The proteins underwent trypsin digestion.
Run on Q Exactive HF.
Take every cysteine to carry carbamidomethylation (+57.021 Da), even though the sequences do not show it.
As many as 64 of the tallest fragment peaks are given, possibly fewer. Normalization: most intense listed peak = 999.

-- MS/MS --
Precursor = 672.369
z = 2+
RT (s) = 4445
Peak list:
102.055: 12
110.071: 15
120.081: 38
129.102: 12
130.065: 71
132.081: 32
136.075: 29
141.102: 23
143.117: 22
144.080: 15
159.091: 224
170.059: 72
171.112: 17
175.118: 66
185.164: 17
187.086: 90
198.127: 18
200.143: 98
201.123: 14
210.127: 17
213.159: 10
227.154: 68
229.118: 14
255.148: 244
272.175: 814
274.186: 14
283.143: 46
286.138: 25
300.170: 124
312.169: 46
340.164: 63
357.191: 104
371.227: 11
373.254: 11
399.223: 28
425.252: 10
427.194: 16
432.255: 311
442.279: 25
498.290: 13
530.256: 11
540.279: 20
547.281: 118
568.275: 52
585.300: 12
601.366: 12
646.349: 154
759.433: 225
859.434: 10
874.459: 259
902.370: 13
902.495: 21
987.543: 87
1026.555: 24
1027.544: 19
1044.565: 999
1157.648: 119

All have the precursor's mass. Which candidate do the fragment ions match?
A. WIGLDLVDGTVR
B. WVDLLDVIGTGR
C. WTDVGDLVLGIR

Choice A (WIGLDLVDGTVR). Matches (b and y ions) = 13 for A, 2 for B and 2 for C.

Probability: 0.99
Labelled peaks: 175.118: y1; 274.186: y2; 432.255: y4; 547.281: y5; 646.349: y6; 759.433: y7; 874.459: y8; 987.543: y9; 1044.565: y10; 1157.648: y11; 300.170: b2; 357.191: b3; 585.300: b5; 530.256: y5-NH3; 1026.555: y10-H2O; 1027.544: y10-NH3; 272.175: a2; 143.117: int(IG-CO); 171.112: int(IG); 185.164: int(LV-CO); 201.123: int(TV); 213.159: int(LV); 229.118: int(LD); 286.138: int(GLD); 399.223: int(IGLD); 159.091: immonium W